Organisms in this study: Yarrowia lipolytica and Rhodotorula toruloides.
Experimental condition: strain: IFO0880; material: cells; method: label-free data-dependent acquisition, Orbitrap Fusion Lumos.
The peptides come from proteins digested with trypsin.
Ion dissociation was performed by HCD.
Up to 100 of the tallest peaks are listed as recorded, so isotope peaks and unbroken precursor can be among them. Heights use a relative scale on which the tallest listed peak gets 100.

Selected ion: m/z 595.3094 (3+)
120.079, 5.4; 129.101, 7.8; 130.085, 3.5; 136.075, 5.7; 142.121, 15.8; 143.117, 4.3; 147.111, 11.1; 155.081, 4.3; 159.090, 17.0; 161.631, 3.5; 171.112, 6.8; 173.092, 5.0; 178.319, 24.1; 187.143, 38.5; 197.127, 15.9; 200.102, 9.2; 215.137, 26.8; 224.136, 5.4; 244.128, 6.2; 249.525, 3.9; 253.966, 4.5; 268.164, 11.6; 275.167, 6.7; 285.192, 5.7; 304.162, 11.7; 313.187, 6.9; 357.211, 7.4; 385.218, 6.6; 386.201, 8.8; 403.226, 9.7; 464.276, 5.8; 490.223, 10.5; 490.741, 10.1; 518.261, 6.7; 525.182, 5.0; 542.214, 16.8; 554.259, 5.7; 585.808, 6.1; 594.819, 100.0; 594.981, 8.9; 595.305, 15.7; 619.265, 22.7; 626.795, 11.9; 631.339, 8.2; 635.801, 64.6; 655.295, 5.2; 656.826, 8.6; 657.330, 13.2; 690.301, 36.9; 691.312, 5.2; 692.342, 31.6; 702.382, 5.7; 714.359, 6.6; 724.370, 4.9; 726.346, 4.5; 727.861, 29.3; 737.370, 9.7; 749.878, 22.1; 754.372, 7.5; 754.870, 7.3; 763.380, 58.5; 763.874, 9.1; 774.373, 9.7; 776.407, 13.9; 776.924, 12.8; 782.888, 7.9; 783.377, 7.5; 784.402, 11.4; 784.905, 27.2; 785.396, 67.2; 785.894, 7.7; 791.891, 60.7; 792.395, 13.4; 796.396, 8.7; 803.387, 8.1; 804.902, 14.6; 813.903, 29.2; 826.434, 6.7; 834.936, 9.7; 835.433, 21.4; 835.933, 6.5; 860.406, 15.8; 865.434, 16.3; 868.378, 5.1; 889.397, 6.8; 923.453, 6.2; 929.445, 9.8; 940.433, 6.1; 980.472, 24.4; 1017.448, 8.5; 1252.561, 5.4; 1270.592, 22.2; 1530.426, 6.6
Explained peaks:
y1 +K	147.111
y3 +GA	275.167
y4 +Q	403.226
y5 +D[Cation:Al]	542.214
y6 +I	655.295
y7 +A	726.346
y8 +Y	889.397
y9 +Q	1017.448
y13^2	714.359
y14^2 +A	749.878
y15^2 +A	785.396
b2 +IT	215.137
b4 +AA	357.211
y1-18	129.101
y1-17	130.085
y4-18	385.218
y4-17	386.201
y5-17	525.182
b2-18	197.127
b3-18	268.164
a2	187.143
parent^3	595.305
int(TAA)	244.128
imm(Y)	136.075
y15^2 isotope	785.894
Suggested sequence: ITAALPTVQYAIDQGAK plus an aluminium ion in place of three protons (+23.958 Da), site not determined [90%]
Neutral mass: 1782.906 Da